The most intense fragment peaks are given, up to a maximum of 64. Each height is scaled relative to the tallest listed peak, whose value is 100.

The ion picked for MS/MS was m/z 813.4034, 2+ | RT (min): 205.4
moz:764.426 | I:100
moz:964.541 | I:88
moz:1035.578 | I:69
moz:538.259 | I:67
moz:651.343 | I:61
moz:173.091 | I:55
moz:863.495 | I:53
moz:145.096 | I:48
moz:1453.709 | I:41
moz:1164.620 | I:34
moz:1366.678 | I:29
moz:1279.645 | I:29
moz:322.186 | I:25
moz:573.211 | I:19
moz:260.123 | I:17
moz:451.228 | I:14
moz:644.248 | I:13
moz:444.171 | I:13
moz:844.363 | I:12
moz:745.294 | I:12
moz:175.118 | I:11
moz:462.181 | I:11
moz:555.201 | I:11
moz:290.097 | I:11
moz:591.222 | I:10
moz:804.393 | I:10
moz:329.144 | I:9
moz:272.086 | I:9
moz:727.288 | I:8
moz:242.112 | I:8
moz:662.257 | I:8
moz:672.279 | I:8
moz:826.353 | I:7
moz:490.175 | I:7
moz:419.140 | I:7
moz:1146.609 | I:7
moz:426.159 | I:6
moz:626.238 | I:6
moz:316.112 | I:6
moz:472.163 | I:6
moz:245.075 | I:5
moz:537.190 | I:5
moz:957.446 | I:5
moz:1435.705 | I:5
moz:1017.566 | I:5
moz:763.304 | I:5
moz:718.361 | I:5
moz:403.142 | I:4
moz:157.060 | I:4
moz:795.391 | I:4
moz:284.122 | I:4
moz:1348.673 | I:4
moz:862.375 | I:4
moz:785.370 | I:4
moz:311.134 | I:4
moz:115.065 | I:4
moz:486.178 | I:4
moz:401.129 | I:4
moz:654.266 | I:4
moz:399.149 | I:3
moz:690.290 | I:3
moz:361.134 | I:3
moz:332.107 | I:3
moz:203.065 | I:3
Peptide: TASSDEATVLLSEFR
Assignment confidence: 99%
Mass error: -1.3 ppm | Matched intensity: 90% | Cleavages seen: 13 of 14
Explained peaks:
a2+ 145.096
b2+ 173.091
y1+ 175.118
SD internal 203.065
b3-H2O+ 242.112
DE internal 245.075
b3+ 260.123
SSD-H2O internal 272.086
SSD internal 290.097
DEA internal 316.112
y2+ 322.186
b4-H2O+ 329.144
SDE internal 332.107
ASSD internal 361.134
SDEA internal 403.142
SSDE internal 419.140
b5-H2O+ 444.171
y3+ 451.228
b5+ 462.181
y4+ 538.259
b6-H2O+ 573.211
b6+ 591.222
b7-H2O+ 644.248
y5+ 651.343
b7+ 662.257
b8-H2O+ 745.294
b8+ 763.304
y6+ 764.426
prec-H2O++ 804.393
b9-H2O+ 844.363
b9+ 862.375
y7+ 863.495
b10-H2O+ 957.446
y8+ 964.541
y9-H2O+ 1017.566
y9+ 1035.578
y10-H2O+ 1146.609
y10+ 1164.620
y11+ 1279.645
y12-H2O+ 1348.673
y12+ 1366.678
y13-H2O+ 1435.705
y13+ 1453.709

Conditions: Sample details: organism: Synechococcus; treatment: cyanophage infection. Cleaved with trypsin. Spectra were recorded on Q Exactive using HCD fragmentation.